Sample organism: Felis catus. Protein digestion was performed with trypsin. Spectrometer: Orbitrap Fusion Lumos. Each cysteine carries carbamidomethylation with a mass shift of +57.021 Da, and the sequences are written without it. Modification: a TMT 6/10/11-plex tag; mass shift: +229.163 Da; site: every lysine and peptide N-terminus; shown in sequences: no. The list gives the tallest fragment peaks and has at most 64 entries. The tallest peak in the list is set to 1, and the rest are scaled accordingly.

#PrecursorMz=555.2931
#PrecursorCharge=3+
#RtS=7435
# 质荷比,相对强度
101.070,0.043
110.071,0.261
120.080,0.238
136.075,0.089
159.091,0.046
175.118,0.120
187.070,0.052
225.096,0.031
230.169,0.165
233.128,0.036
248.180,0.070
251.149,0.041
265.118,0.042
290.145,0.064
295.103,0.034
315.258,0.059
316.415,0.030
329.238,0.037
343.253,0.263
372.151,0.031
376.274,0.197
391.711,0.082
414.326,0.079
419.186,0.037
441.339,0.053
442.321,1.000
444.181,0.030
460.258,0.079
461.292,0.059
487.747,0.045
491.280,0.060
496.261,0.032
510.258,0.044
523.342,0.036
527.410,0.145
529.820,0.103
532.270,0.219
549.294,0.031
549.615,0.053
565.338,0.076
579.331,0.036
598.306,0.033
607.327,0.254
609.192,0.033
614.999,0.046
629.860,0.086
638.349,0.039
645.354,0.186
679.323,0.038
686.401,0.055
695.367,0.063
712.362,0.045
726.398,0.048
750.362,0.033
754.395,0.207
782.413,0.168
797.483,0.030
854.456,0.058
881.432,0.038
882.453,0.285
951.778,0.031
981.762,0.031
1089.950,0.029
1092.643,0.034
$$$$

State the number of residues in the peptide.
11 residues in total.

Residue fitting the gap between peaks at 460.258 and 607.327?
The spacing comes out at 147.069. That corresponds to phenylalanine (F), residue mass 147.068.

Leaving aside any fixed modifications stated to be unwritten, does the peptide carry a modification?
No modifications to list.

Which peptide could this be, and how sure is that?
1. TEFFQHLIEDR (prob. 99%)

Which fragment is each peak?
y1 = 175.12, y2 = 290.15, y3 = 419.19, y4 = 532.27, y5 = 645.35, y6 = 782.41, y6 2+ = 391.71, b2 = 460.26, b3 = 607.33, b4 = 754.40, b5 = 882.45, b6 2+ = 510.26, a3 = 579.33, a4 = 726.40, a5 = 854.46, prec-NH3 3+ = 549.62, Q immonium = 101.07, H immonium = 110.07, F immonium = 120.08, intact tag = 230.17

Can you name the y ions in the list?
y1, y2, y3, y4, y5 and y6.

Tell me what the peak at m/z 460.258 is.
The ion b2 gives the peak at m/z 460.258; it corresponds to the first 2 residues (TE), charge 1+.